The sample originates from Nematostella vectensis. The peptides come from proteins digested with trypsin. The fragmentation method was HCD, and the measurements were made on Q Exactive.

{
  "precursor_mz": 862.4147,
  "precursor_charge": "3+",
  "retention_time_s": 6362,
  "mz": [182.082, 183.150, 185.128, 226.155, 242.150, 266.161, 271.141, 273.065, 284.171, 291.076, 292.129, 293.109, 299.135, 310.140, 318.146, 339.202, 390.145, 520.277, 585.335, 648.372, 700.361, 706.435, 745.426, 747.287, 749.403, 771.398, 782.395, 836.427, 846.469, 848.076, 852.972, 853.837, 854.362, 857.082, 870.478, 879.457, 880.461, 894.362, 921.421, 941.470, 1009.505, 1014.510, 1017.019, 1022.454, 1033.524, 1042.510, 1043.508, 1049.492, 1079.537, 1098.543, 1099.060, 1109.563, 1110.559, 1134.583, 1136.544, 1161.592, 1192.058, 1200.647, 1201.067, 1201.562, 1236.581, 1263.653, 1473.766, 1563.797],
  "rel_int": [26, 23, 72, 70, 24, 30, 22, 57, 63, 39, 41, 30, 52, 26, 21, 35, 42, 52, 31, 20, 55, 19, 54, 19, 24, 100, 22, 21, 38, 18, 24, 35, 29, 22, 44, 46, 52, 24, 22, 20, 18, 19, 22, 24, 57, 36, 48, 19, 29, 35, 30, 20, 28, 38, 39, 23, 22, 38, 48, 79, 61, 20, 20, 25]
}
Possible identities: {"(carb)-SC(cam)VYGHFKPGFTWETPKPLQY": "90%"}
Error: +0.5 ppm | Intensity explained: 29% | From protein: S-adenosylmethionine synthase (NEMVEDRAFT_v1g237177, A7SEP5) | Residues: 387-407 | Species: Nematostella vectensis | Precursor neutral mass: 2584.222 Da | Order taken from the database: S1-C2, G5-H6, P9-T12, W13-E14, P18-L19
Peak assignments:
182.082	y1
273.065	b2-H2O
291.076	b2
292.129	y2-H2O
293.109	y2-NH3
310.140	y2
339.202	int. PLQ
390.145	b3
520.277	y4
648.372	y5
745.426	y6
747.287	b6
782.395	y13++
846.469	y7
894.362	b7
1017.019	y17++
1022.454	b8
1098.543	y18++
1161.592	y9
1563.797	y13